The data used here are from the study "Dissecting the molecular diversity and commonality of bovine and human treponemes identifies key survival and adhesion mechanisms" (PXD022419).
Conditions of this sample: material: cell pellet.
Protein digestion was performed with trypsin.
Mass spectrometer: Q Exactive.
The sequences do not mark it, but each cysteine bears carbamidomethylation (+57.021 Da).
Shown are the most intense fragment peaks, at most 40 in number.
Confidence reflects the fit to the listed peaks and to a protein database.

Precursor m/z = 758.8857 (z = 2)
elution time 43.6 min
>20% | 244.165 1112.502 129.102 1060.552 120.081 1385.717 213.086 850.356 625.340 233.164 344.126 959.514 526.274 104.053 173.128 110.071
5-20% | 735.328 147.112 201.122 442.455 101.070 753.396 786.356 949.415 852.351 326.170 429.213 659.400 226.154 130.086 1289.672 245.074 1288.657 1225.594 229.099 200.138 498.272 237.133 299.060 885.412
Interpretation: MPDITANDLEAAKK
Estimated confidence: very strong, 99%
Mass error: -2.3 ppm | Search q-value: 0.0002 | Source protein: Large ribosomal subunit protein uL11 (rplK, A0AA87NRU7) | Position in protein: 115-128 | Neutral mass: 1515.757 Da | Order not fixed by the main ion series: A6-D8, L9-K13
Annotation:
mz,ion
104.053,imm. M
129.102,y1-H2O
130.086,y1-NH3
147.112,y1
229.099,b2
326.170,internal PDI
344.126,b3
659.400,y6
959.514,y9
1060.552,y10
1288.657,y12
1289.672,y12+i
1385.717,y13
Another precursor seems to contribute: FIQHVQDEDLTVDGAM[Oxidation]TDPK, charge 3, m/z 759.02; its peaks: y2 244.165, b4 526.274, b5 625.340, y7 735.328, b6 753.396, y8 850.356, y9 949.415